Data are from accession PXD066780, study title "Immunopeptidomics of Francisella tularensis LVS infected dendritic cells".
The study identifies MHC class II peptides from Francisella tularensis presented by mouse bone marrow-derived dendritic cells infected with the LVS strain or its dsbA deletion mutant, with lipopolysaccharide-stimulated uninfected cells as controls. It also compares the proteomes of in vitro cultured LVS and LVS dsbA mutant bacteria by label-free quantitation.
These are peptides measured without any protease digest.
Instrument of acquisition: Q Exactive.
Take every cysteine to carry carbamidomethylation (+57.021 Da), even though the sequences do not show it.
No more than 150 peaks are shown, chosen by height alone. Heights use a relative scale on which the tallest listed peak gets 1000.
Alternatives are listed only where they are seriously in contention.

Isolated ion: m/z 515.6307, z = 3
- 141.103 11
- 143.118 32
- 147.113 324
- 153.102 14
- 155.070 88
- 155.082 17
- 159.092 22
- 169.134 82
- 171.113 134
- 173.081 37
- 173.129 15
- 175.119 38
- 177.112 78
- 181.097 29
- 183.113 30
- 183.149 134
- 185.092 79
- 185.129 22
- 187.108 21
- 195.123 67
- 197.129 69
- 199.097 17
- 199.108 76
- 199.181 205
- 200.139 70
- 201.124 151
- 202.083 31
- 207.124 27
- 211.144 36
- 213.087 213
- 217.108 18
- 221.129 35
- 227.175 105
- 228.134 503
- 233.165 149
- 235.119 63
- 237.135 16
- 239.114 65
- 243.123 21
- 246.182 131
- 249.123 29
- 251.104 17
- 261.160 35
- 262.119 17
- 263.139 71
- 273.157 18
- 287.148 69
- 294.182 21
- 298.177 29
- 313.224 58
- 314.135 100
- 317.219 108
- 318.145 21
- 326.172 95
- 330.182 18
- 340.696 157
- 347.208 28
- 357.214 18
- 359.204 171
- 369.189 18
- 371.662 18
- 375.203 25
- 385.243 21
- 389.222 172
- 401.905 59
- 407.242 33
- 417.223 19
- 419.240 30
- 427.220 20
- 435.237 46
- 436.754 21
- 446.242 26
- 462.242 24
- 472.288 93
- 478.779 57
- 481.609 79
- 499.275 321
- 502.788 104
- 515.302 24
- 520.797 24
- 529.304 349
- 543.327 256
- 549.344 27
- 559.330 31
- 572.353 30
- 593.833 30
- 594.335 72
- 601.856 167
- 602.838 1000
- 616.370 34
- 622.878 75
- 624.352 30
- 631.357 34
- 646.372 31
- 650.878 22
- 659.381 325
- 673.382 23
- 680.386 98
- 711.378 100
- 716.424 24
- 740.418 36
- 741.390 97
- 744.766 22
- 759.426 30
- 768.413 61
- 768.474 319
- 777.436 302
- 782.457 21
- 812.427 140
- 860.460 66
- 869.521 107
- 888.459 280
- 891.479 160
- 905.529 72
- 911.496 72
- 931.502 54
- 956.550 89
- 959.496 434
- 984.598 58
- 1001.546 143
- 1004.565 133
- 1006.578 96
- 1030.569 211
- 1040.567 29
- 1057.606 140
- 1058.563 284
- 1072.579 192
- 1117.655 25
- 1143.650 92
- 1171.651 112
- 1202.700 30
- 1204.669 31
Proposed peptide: GGLIFTSPRAVEAVK
Match confidence: 99%
Modifications: none
Mass error: -1.3 ppm
Bond coverage: 9 of 14
Explained peaks: y1+ = 147.113, a3+ = 200.139, b3+ = 228.134, y2+ = 246.182, y3+ = 317.219, y9++ = 478.779, y10++ = 529.304, y11-H2O++ = 593.833, y11++ = 602.838, y6+ = 616.370, y12++ = 659.381, y8+ = 869.521, y9+ = 956.550, y10-NH3+ = 1040.567, y10+ = 1057.606, y11+ = 1204.669